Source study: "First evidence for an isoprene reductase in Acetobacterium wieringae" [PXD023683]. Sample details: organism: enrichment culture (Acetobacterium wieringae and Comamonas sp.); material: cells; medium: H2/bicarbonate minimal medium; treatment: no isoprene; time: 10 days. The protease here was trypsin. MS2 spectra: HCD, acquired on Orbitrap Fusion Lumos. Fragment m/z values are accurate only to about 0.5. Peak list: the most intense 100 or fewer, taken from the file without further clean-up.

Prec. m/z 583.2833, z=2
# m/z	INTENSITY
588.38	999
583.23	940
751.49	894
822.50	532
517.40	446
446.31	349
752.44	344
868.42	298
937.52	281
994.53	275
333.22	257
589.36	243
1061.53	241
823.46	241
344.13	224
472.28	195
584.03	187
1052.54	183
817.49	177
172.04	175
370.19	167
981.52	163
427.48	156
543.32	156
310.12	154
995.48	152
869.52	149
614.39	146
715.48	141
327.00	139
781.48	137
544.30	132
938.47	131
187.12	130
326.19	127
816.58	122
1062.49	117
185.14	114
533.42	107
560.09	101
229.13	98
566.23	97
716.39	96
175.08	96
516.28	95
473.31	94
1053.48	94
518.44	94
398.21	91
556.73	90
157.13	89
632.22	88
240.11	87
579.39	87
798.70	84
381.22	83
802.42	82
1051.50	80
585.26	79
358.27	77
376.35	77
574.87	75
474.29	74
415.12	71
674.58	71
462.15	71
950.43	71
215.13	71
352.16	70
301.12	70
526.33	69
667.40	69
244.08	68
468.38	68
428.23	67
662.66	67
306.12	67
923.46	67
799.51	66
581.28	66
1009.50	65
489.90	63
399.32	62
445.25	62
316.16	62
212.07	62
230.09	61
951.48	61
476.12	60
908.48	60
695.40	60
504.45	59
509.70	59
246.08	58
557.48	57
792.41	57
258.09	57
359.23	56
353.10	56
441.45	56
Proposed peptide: NGGDAYAALGTR [very strong, 99%]
Mods: none; Formula: C48H76N16O18; Calculated mass: 1164.5523 Da; Error: -0.3 ppm; Share of listed intensity explained: 46%; Cleavages seen: 10 of 11; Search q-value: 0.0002
Peaks accounted for:
157.13  y1-H2O
172.04  b2
175.08  y1
212.07  b3-NH3
229.13  b3
326.19  b4-H2O
333.22  y3
344.13  b4
376.35  y7++
398.21  b5-NH3
415.12  b5
428.23  y4-H2O
446.31  y4
517.40  y5
518.44  y5 13C
526.33  y11++
588.38  y6
589.36  y6 13C
632.22  b7-NH3
751.49  y7
752.44  y7 13C
822.50  y8
823.46  y8 13C
937.52  y9
938.47  y9 13C
994.53  y10
995.48  y10 13C
1051.50  y11